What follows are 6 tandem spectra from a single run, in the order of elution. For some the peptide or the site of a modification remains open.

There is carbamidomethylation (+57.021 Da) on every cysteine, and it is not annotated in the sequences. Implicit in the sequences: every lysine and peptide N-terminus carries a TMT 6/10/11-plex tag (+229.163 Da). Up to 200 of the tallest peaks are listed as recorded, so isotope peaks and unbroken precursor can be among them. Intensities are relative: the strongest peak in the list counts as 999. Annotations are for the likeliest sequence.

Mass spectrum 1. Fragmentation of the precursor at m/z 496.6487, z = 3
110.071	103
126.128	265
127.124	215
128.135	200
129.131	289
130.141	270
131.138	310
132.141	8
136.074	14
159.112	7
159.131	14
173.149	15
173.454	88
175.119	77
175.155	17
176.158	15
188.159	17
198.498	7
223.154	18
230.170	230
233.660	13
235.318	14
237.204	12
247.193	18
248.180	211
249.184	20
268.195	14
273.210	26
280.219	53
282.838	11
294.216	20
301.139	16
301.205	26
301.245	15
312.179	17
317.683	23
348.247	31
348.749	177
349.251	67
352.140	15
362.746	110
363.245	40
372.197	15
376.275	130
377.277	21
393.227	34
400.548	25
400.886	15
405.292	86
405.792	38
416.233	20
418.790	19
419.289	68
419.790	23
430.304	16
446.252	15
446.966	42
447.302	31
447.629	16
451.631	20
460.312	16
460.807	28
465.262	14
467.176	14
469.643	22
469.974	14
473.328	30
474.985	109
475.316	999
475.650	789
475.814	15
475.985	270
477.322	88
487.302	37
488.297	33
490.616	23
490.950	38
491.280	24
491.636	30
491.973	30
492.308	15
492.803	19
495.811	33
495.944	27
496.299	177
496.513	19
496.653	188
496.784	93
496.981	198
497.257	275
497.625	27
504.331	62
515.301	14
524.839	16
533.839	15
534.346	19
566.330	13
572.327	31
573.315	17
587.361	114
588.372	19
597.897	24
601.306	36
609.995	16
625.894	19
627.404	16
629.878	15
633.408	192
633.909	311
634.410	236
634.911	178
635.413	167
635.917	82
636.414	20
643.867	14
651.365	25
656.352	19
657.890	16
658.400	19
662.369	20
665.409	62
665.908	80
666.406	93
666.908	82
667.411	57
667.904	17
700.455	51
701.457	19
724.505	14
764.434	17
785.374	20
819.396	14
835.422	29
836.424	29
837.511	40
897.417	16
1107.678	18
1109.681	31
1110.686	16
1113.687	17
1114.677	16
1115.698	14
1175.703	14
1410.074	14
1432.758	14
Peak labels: no assignments
Best hit: no peptide assigned
Measured neutral mass: 1486.924 Da

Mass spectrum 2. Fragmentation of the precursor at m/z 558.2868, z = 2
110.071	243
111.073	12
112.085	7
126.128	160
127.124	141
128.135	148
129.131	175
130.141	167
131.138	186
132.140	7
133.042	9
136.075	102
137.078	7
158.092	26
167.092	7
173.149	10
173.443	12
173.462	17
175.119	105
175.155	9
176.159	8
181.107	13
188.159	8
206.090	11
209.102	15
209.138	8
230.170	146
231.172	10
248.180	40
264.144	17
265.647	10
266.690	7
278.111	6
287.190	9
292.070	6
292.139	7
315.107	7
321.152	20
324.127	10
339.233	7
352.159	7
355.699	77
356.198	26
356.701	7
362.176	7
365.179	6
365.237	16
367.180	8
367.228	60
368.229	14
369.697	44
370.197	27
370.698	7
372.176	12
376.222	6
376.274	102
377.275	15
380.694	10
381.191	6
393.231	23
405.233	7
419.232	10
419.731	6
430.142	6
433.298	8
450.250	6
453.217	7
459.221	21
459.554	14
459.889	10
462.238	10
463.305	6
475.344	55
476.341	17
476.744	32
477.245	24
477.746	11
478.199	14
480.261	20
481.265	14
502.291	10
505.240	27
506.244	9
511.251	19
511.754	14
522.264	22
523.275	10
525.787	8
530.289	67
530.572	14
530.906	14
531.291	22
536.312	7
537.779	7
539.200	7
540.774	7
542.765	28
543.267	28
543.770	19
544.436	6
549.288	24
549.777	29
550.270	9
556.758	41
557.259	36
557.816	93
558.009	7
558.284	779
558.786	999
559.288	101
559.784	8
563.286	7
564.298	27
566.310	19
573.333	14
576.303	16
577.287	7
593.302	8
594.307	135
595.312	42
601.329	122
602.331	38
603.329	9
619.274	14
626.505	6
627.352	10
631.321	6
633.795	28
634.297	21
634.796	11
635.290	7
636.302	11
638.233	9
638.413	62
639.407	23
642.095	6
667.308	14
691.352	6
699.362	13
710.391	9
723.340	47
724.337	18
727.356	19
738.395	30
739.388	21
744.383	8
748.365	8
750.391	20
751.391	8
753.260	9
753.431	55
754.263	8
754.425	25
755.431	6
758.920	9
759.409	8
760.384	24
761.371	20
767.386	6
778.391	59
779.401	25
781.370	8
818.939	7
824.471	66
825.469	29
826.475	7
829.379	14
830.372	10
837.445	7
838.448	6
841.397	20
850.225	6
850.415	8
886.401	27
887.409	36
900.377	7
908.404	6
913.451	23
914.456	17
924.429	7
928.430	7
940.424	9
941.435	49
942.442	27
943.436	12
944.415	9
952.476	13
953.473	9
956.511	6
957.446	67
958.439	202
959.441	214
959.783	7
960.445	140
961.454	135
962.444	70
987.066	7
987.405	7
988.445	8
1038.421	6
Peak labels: 175.119 -> y1, 522.264 -> y4, 636.302 -> y5, 723.340 -> y6, 362.176 -> y6(2+), 393.231 -> b1, 480.261 -> b2, 594.307 -> b3, 691.352 -> b4, 778.391 -> b5, 158.092 -> y1-17, 321.152 -> y2-17, 505.240 -> y4-17, 619.274 -> y5-17, 576.303 -> b3-18, 577.287 -> b3-17, 760.384 -> b5-18, 761.371 -> b5-17, 924.429 -> b6-17, 365.237 -> a1, 566.310 -> a3, 750.391 -> a5, 549.288 -> p-18(2+), 549.777 -> p-17(2+), 558.284 -> p(2+), 112.085 -> imm. R-17, 136.075 -> imm. Y, 230.170 -> whole tag, 126.128 -> tag reporter, 127.124 -> tag reporter, 128.135 -> tag reporter, 129.131 -> tag reporter, 130.141 -> tag reporter, 131.138 -> tag reporter, 132.140 -> tag reporter+i, 137.078 -> imm. Y+i, 231.172 -> whole tag+i, 506.244 -> y4-17+i, 558.786 -> p(2+)+i, 559.288 -> p(2+)+2i, 595.312 -> b3+i, 751.391 -> a5+i
Best hit: YSNPSYR (65%) or none of these (35%)
Measured neutral mass: 1114.559 Da

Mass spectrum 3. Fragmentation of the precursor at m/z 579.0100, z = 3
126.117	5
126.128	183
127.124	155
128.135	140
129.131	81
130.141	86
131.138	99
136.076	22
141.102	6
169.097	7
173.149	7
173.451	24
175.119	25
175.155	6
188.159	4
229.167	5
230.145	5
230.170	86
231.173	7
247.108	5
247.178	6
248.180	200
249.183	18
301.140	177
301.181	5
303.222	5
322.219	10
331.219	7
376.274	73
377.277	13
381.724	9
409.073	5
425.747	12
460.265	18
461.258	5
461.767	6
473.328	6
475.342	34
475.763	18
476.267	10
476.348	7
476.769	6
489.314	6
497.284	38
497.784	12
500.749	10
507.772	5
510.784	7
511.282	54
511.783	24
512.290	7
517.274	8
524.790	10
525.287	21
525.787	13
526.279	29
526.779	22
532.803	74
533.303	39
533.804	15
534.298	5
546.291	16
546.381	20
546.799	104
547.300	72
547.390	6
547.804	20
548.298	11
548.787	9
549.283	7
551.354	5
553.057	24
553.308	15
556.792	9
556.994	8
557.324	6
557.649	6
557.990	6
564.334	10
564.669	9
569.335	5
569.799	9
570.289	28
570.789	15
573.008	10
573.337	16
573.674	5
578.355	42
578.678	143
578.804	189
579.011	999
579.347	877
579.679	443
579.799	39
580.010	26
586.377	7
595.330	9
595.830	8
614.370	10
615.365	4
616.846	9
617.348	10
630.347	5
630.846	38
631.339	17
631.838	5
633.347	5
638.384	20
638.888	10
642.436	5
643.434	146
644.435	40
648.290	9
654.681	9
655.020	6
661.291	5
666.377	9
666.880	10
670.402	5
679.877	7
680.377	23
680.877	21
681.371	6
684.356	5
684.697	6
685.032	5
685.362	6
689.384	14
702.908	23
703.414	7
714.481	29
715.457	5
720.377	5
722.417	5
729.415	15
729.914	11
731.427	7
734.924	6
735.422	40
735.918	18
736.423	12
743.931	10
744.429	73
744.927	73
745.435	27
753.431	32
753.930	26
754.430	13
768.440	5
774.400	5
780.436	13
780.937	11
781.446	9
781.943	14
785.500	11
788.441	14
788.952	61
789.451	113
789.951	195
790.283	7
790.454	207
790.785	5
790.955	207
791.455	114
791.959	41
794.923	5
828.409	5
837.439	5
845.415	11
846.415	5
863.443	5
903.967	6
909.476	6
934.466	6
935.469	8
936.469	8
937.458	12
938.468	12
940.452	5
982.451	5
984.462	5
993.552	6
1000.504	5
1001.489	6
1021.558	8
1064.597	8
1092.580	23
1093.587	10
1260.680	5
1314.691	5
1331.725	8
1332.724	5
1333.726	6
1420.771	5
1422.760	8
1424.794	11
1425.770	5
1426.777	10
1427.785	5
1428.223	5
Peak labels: no assignments
Best hit: not identified
Measured neutral mass: 1734.008 Da

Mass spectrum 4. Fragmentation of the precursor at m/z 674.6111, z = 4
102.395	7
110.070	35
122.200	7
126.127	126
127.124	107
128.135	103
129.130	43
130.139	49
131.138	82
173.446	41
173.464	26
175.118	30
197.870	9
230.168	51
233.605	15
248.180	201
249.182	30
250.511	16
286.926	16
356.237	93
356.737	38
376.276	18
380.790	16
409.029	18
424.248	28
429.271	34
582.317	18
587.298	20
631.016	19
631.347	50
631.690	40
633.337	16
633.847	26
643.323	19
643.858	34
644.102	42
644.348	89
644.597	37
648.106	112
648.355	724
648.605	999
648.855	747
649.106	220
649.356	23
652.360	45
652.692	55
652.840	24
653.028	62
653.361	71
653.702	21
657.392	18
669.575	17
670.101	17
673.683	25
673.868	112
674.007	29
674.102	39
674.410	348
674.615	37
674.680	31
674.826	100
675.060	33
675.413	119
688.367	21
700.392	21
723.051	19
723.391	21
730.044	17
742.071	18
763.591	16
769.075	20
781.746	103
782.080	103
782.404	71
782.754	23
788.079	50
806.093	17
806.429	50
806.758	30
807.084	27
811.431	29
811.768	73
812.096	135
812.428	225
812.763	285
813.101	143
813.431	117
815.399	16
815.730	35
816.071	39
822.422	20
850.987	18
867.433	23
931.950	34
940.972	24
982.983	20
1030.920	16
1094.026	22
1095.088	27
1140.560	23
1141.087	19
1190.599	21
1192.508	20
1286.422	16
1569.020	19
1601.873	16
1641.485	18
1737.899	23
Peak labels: no assignments
Best hit: no peptide assigned
Measured neutral mass: 2694.415 Da

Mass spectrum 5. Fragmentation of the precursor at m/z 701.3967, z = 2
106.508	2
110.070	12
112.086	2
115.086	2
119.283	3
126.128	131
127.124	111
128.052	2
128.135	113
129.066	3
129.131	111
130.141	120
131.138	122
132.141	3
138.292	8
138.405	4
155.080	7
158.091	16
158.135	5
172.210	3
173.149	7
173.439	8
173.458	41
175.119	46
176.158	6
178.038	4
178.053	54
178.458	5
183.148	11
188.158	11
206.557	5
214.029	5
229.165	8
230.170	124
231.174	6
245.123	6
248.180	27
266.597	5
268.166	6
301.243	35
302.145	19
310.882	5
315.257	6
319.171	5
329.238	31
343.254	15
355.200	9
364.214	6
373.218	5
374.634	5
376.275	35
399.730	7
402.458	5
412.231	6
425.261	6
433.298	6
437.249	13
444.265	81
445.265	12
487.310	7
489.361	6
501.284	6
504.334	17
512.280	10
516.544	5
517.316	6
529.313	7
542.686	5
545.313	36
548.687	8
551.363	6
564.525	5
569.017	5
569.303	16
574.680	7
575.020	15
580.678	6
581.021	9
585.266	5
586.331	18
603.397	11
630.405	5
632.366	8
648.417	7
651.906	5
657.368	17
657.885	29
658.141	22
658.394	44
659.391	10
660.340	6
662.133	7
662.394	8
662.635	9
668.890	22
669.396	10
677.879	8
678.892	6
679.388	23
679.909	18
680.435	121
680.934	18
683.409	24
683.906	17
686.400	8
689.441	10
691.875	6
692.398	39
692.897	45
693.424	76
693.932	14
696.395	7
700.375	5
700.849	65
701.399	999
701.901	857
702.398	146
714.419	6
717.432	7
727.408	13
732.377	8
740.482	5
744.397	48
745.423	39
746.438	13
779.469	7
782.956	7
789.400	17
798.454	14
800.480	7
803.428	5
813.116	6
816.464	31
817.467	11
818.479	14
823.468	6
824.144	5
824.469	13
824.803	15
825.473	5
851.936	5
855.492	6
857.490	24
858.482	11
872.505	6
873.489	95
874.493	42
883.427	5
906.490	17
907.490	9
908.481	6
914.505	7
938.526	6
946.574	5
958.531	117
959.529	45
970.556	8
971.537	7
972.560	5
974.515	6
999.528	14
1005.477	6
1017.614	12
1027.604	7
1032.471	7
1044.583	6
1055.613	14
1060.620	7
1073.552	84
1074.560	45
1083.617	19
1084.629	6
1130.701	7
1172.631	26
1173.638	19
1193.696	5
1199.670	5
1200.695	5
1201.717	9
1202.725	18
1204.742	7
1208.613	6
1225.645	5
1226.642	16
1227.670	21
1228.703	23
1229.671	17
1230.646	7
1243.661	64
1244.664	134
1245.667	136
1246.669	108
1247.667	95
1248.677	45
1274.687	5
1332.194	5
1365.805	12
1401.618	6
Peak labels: no assignments
Best hit: unassigned
Measured neutral mass: 1400.779 Da

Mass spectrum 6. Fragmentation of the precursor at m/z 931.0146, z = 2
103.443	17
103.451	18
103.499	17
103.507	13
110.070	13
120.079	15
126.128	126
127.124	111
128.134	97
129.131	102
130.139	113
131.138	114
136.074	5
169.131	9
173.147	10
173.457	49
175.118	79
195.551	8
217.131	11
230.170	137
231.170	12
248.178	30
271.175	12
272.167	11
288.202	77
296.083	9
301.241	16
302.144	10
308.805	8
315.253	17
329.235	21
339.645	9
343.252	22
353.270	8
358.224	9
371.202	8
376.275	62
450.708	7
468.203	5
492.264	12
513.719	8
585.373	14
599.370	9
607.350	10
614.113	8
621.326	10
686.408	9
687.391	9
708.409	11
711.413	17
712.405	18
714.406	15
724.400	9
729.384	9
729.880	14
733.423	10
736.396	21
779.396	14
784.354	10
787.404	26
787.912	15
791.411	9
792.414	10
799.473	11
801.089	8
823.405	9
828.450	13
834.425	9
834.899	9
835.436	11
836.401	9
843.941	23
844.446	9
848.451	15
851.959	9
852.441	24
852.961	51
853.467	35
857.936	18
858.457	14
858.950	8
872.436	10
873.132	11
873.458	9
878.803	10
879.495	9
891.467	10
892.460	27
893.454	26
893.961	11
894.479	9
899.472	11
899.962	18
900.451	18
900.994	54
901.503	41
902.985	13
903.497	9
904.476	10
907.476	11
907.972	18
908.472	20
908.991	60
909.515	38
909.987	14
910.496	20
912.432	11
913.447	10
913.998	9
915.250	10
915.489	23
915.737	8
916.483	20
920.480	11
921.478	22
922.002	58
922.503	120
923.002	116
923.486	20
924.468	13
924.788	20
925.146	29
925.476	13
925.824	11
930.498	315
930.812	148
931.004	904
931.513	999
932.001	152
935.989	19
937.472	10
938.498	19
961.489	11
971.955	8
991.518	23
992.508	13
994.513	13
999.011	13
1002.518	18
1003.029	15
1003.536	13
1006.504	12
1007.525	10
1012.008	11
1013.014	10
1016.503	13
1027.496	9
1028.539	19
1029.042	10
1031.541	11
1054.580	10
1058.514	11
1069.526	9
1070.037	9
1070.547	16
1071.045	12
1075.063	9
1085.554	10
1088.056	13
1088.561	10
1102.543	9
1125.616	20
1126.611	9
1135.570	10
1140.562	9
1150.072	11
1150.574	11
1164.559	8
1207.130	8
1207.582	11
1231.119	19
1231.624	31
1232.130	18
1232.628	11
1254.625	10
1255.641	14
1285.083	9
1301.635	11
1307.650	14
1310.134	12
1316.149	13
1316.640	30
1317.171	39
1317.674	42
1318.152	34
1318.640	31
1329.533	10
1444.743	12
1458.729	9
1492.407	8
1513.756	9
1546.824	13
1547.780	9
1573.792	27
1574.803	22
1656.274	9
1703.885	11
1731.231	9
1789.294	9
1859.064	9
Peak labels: no assignments
Best hit: not identified
Measured neutral mass: 1860.015 Da

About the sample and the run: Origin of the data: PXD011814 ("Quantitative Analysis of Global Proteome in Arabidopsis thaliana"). The specimen is from Arabidopsis thaliana. Recorded for this sample: material: seedling. Digestion protease: trypsin. Instrument used: Q Exactive. Fragmentation used: HCD.